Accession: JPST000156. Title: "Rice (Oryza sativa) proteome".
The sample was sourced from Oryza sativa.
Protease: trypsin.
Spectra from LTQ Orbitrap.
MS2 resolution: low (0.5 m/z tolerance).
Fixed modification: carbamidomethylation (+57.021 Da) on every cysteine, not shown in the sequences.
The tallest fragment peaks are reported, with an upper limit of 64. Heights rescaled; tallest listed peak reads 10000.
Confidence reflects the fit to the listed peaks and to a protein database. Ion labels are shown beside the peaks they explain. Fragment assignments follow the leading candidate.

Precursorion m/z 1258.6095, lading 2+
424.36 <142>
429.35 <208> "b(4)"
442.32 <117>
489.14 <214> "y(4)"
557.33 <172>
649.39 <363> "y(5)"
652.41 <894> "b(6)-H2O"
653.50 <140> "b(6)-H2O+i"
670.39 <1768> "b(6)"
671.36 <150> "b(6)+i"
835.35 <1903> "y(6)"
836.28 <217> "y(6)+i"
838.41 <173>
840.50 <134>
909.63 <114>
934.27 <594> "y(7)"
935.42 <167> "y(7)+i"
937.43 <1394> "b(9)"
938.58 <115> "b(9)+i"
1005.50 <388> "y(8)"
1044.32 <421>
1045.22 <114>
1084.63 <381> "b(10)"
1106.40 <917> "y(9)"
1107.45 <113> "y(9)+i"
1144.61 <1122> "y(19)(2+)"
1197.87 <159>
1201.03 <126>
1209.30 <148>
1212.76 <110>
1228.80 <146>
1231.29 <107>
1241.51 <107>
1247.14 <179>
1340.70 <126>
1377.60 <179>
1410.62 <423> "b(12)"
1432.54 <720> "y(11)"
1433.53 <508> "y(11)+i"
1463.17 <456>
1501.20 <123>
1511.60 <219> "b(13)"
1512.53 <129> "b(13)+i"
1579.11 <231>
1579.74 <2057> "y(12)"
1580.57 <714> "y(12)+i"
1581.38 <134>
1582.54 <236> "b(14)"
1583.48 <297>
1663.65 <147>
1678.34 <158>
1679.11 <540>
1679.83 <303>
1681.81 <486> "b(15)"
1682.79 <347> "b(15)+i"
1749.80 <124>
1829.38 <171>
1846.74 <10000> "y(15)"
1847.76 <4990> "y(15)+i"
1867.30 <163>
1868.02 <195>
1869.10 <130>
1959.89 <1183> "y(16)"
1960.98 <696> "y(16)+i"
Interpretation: VEAEKLPAVFYYTAVWCGPCR
Certainty: 99%
Modified residues: only the fixed ones
Calculated monoisotopic mass: 2515.2028 Da
Precursor mass error: +0.6 ppm
Intensity explained: 85%
Protein: Thioredoxin O, mitochondrial (Os06g0665900, Q655X0)
Protein positions: 80-100
Neutral mass: 2515.204 Da